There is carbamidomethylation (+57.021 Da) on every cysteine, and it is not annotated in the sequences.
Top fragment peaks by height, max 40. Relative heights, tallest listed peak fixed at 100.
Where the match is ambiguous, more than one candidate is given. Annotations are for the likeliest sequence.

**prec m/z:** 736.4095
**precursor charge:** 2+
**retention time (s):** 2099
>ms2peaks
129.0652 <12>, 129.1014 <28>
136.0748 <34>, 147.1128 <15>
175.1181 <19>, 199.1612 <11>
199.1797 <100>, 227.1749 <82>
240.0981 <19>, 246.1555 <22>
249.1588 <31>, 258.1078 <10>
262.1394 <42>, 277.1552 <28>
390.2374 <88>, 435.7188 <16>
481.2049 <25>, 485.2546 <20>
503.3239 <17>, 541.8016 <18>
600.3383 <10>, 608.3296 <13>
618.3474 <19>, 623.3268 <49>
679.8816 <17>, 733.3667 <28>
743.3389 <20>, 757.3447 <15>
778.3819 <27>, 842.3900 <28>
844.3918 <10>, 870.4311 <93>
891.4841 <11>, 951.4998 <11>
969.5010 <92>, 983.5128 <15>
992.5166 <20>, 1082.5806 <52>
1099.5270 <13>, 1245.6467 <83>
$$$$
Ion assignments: 147.11 (y1), 262.14 (y2), 618.35 (y5), 733.37 (y6), 870.43 (y7), 435.72 (y7++), 969.50 (y8), 485.25 (y8++), 1245.65 (y10), 623.33 (y10++), 227.17 (b2), 390.24 (b3), 503.32 (b4), 983.51 (b8), 1082.58 (b9), 541.80 (b9++), 129.10 (y1-H2O), 600.34 (y5-H2O), 951.50 (y8-H2O), 199.18 (a2), 249.16 (internal IY-CO), 277.16 (internal IY), 481.20 (internal VHDE), 136.07 (Imm-Y)
Best match: IIYIVHDEVKDK
Posterior probability: 0.99
Elemental formula: C68H110N16O20; Theoretical neutral mass: 1470.8082 Da; Precursor mass error: -2.6 ppm; Share of listed intensity explained: 79%; Cleavages seen: 10 of 11; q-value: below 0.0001; Protein match: Proteasome subunit alpha type-3 (PSMA3, P25788); Residues: 197-208; Order not fixed by the main ion series: none

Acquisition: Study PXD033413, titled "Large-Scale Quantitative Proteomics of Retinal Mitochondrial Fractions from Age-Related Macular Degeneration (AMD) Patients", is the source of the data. Taxon: Homo sapiens. Recorded for this sample: material: retinal pigment epithelium, organelle-enriched fraction; clinical group: early AMD (Minnesota Grading System stage 2). The protein sample was treated with trypsin for digestion. The peptides were measured on Orbitrap Fusion Lumos.